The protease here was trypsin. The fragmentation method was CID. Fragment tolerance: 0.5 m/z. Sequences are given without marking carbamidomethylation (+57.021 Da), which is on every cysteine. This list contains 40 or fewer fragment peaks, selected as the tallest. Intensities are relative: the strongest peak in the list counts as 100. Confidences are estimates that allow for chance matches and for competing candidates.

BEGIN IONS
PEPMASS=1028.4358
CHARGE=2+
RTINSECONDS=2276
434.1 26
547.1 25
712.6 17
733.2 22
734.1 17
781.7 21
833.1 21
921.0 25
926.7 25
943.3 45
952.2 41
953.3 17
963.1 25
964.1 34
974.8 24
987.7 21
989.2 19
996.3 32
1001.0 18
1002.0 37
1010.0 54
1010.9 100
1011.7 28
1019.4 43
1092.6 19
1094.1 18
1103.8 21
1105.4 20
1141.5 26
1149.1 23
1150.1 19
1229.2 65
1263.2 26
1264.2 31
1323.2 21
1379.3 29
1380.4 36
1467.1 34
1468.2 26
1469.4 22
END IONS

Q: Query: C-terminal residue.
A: Lysine, i.e. K.

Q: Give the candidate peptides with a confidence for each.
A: {"VASDSEGFNGEDDGELTEGK": 0.99}

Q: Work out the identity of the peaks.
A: 434.1 y4+, 547.1 y5+, 733.2 y7+, 833.1 y16-H2O++, 943.3 y18++, 963.1 y9+, 964.1 b10+, 1019.4 p-H2O++, 1149.1 y11+, 1150.1 y11+ iso1, 1263.2 y12+, 1323.2 b13+, 1380.4 b14+